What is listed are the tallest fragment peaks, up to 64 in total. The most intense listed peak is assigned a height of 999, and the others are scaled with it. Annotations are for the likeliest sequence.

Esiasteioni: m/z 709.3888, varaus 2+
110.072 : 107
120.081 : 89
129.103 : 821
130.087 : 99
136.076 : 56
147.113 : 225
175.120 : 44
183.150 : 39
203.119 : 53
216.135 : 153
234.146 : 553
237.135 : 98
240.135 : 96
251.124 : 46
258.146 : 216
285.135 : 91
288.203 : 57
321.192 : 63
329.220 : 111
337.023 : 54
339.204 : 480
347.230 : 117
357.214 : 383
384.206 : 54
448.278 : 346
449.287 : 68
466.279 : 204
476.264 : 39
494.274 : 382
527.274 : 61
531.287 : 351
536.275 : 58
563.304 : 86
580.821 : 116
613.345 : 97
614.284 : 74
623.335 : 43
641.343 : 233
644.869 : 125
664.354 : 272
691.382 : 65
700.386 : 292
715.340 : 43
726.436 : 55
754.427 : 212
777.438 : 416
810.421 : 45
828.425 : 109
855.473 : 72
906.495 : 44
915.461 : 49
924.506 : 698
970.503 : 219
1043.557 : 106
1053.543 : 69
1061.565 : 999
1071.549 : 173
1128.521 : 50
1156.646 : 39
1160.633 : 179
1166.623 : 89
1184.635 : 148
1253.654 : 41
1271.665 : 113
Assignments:
- y1 +K, 147.113
- y2 +S, 234.146
- y3 +L, 347.230
- y4 +T, 448.278
- y5 +D, 563.304
- y6 +T, 664.354
- y7 +I, 777.438
- y8 +F, 924.506
- y9 +H, 1061.565
- y9++, 531.287
- y10 +V, 1160.633
- y10++, 580.821
- y11++ +K, 644.869
- b2 +Q(+0.98)K, 258.146
- b3 +V, 357.214
- b4 +H, 494.274
- b5 +F, 641.343
- b6 +I, 754.427
- b7 +T, 855.473
- b8 +D, 970.503
- b9 +T, 1071.549
- b9++, 536.275
- b10 +L, 1184.635
- b11 +S, 1271.665
- y1-H2O, 129.103
- y1-NH3, 130.087
- y2-H2O, 216.135
- y8-H2O, 906.495
- y9-H2O, 1043.557
- b2-H2O, 240.135
- b3-H2O, 339.204
- b4-H2O, 476.264
- b5-H2O, 623.335
- b9-H2O, 1053.543
- b9-H2O++, 527.274
- b10-H2O, 1166.623
- b11-H2O, 1253.654
- a3, 329.220
- a4, 466.279
- a5, 613.345
- a6, 726.436
- a10, 1156.646
- precursor-H2O++, 700.386
- internal-VH, 237.135
- internal-HF, 285.135
- internal-VHF, 384.206
- imm H, 110.072
- imm F, 120.081
Potential peptides: {"Q(+0.98)KVHFITDTLSK": "99%"}
Error: +1.2 ppm; Explained intensity: 92%; Cleavages seen: 11 of 11; Taxon: Homo sapiens; Neutral mass: 1416.763 Da; Order not shown by the fragments: none

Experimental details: Taxon: Homo sapiens. Fragmentation method: HCD.